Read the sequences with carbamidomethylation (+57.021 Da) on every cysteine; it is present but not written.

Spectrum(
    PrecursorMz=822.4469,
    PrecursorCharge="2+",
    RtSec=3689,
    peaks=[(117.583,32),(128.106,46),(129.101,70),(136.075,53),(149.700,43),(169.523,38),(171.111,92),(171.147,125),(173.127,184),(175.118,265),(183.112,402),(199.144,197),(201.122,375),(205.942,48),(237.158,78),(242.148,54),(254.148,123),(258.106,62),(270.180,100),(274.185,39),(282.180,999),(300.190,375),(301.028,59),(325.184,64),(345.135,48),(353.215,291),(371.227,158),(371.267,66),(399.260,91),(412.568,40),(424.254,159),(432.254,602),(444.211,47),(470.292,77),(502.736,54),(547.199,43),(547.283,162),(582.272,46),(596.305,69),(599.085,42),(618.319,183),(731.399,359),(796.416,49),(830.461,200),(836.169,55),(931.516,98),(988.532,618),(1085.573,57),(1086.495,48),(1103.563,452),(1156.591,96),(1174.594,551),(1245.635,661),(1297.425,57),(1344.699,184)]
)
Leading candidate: VTVVAADGTVLADSAVR
Confidence in the match: high
Also possible: none
Mods: none; Monoisotopic mass: 1642.8890 Da; Backbone bonds with an ion: 14 of 16; Protein: histidine kinase (NITMOv2_0714, A0A0K2G890); Residues: 85-101; Organism: Nitrospira moscoviensis; Precursor neutral mass: 1642.879 Da; Order not fixed by the main ion series: V1-T2, S14-A15
Matched peaks:
171.11 → VA internal
171.15 → VV-CO internal
173.13 → a2
175.12 → y1
183.11 → b2-H2O
199.14 → VV internal
201.12 → b2
242.15 → VAA internal
258.11 → AAD internal
270.18 → VVA internal
274.19 → y2
282.18 → b3-H2O
300.19 → b3
371.23 → TVVA internal
399.26 → b4
432.25 → y4
470.29 → b5
547.28 → y5
618.32 → y6
731.40 → y7
796.42 → b9-H2O
830.46 → y8
931.52 → y9
988.53 → y10
1103.56 → y11
1156.59 → y12-H2O
1174.59 → y12
1245.64 → y13
1344.70 → y14

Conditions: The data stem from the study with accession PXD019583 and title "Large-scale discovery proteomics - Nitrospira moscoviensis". Derived from Nitrospira moscoviensis. Sample conditions: run type: fraction series; strain: M-1; genome: NZ_CP011801.1; material: cells; medium: NOB mineral salts medium with nitrite; setting: membrane bioreactor, steady state; extract: soluble protein fraction, high pH reversed-phase fractionated; fraction: high pH fraction 4. Proteins were proteolysed with trypsin. The measurements were made on Q Exactive.